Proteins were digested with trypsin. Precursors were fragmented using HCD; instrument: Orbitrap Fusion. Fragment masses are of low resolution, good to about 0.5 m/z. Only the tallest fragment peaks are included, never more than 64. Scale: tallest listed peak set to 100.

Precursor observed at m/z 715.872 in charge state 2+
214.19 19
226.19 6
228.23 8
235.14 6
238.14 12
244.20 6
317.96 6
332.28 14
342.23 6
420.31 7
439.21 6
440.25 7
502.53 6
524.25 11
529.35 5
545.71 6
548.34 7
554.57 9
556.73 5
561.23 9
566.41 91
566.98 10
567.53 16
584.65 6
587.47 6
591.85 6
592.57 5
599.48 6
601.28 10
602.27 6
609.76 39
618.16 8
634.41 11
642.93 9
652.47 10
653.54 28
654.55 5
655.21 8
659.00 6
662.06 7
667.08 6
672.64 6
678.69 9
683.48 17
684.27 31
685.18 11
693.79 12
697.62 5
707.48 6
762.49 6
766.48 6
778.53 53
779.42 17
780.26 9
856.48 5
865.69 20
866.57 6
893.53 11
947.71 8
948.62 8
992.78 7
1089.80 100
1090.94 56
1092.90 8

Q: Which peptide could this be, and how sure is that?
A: NVKPVDPDPHGQK
Probability: 99%

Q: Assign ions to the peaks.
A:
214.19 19 b2+
226.19 6 ?
228.23 8 ?
235.14 6 ?
238.14 12 ?
244.20 6 ?
317.96 6 ?
332.28 14 y3+
342.23 6 b3+
420.31 7 ?
439.21 6 ?
440.25 7 ?
502.53 6 ?
524.25 11 ?
529.35 5 ?
545.71 6 ?
548.34 7 y5-H2O+
554.57 9 ?
556.73 5 ?
561.23 9 ?
566.41 91 y5+
566.98 10 ?
567.53 16 ?
584.65 6 ?
587.47 6 ?
591.85 6 ?
592.57 5 ?
599.48 6 ?
601.28 10 ?
602.27 6 ?
609.76 39 y11++
618.16 8 ?
634.41 11 ?
642.93 9 b12++
652.47 10 ?
653.54 28 b6+
654.55 5 b6+ 13C
655.21 8 ?
659.00 6 y12++
662.06 7 ?
667.08 6 ?
672.64 6 ?
678.69 9 ?
683.48 17 ?
684.27 31 ?
685.18 11 ?
693.79 12 ?
697.62 5 ?
707.48 6 ?
762.49 6 ?
766.48 6 ?
778.53 53 y7+
779.42 17 y7+ 13C
780.26 9 ?
856.48 5 ?
865.69 20 b8+
866.57 6 b8+ 13C
893.53 11 y8+
947.71 8 ?
948.62 8 ?
992.78 7 ?
1089.80 100 y10+
1090.94 56 y10+ 13C
1092.90 8 ?